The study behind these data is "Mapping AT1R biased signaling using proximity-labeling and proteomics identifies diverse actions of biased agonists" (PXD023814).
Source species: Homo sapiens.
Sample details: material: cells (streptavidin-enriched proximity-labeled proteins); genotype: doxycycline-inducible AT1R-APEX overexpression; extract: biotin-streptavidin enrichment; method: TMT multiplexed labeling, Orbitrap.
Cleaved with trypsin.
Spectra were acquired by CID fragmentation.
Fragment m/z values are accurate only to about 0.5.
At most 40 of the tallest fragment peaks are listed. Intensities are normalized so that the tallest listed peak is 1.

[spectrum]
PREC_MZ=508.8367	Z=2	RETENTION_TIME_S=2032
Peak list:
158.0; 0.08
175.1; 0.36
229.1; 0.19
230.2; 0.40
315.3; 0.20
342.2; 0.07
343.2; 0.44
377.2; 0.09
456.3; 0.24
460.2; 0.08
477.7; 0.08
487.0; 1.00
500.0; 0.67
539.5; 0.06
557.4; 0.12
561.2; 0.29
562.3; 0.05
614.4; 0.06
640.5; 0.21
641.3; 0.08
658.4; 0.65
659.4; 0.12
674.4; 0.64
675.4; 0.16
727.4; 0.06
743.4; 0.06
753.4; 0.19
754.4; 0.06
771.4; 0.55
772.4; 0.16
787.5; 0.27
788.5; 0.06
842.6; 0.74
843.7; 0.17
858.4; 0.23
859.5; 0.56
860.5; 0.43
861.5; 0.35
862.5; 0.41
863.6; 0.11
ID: [TMT6plex]-LLTTIAR (fairly confident)
Mods: a TMT 6/10/11-plex tag on the N-terminus | Formula: C43[13C]4H86N11[15N]O12 | Theoretical neutral mass: 1015.6593 Da | Precursor mass error: -0.4 ppm | Termini: one end was not made by the enzyme
Labelled peaks:
mz,ion
842.6,b6
500.0,precursor-H2O++
658.4,b4
674.4,y6
771.4,b5
343.2,b1
175.1,y1
561.2,y5
456.3,b2
640.5,b4-H2O
315.3,a1
229.1,y2-NH3
843.7,b6 isotope
675.4,y6 isotope
772.4,b5 isotope
659.4,b4 isotope
557.4,b3
158.0,y1-NH3
460.2,y4
641.3,b4-H2O isotope
342.2,y3-NH3
743.4,a5
539.5,b3-H2O
562.3,y5 isotope